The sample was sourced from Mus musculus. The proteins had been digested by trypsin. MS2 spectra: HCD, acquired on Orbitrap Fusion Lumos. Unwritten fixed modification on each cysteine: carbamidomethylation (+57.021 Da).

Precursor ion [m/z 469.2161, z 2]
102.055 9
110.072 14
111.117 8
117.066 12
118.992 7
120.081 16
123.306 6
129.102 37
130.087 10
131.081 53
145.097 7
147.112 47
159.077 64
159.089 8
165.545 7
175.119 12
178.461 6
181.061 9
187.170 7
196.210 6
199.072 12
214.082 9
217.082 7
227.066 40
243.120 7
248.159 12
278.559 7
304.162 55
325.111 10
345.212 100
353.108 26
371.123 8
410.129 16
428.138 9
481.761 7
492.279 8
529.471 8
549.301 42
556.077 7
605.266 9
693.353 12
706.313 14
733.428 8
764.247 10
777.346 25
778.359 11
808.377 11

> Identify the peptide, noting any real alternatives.
#1 EDGSGFPTK [0.99]

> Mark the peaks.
[(345.212, "y3"), (147.112, "y1"), (549.301, "y5"), (227.066, "b2-H2O"), (129.102, "y1-H2O"), (120.081, "Imm-F"), (248.159, "y2"), (693.353, "y7"), (808.377, "y8"), (130.087, "y1-NH3"), (102.055, "a1"), (428.138, "b5-H2O"), (371.123, "b4-H2O"), (492.279, "y4"), (217.082, "a2")]